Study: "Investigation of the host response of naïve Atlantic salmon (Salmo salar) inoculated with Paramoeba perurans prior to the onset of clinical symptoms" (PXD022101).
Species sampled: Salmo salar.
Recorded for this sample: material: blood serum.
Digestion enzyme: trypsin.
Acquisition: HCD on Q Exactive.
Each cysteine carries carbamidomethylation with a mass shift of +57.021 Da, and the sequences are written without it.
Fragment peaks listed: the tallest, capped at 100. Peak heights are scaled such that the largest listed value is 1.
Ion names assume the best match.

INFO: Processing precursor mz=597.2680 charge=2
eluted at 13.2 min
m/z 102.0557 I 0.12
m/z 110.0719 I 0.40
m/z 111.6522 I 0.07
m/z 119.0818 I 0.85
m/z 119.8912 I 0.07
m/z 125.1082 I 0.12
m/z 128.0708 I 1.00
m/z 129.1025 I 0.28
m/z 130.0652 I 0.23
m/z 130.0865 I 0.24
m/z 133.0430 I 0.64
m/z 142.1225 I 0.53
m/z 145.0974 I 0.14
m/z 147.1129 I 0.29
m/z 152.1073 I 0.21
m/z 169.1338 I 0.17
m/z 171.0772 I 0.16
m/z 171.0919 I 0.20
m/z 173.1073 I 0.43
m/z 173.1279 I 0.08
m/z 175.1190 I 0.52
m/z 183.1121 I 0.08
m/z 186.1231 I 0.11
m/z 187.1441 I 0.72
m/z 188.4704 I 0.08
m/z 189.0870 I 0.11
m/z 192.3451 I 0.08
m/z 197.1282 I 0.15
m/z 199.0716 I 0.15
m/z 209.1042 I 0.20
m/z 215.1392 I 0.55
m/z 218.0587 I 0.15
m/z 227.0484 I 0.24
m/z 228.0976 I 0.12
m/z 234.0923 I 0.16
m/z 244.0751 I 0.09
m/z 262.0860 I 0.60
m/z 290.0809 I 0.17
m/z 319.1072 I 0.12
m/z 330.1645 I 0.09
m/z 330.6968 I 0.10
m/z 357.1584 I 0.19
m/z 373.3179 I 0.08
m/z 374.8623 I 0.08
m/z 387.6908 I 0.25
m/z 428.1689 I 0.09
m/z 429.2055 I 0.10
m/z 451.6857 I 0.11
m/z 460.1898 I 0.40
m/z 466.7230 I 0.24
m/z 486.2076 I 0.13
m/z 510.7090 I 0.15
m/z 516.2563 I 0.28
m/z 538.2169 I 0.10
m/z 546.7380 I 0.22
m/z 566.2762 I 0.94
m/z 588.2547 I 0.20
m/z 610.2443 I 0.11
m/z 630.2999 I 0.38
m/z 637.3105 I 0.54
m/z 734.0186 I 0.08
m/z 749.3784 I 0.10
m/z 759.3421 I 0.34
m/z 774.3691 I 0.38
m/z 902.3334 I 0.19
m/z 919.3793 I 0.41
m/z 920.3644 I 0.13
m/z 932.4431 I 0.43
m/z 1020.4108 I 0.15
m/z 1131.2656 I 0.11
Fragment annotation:
m/z 175.1190: y1
m/z 566.2762: y4
m/z 637.3105: y5
m/z 774.3691: y6
m/z 387.6908: y6++
m/z 932.4431: y8
m/z 466.7230: y8++
m/z 546.7380: y9++
m/z 262.0860: b2
m/z 319.1072: b3
m/z 429.2055: y7-H2O++
m/z 244.0751: b2-H2O
m/z 610.2443: b6-H2O
m/z 234.0923: a2
m/z 588.2547: prec-H2O++
m/z 110.0719: imm(H)
m/z 133.0430: imm(C(cam))
Leading candidate: TCGTHAPYMR
Confidence: very likely, 90%
Molecular formula: C49H76N16O15S2
Theoretical neutral mass: 1192.5117 Da
Precursor mass error: +8.1 ppm
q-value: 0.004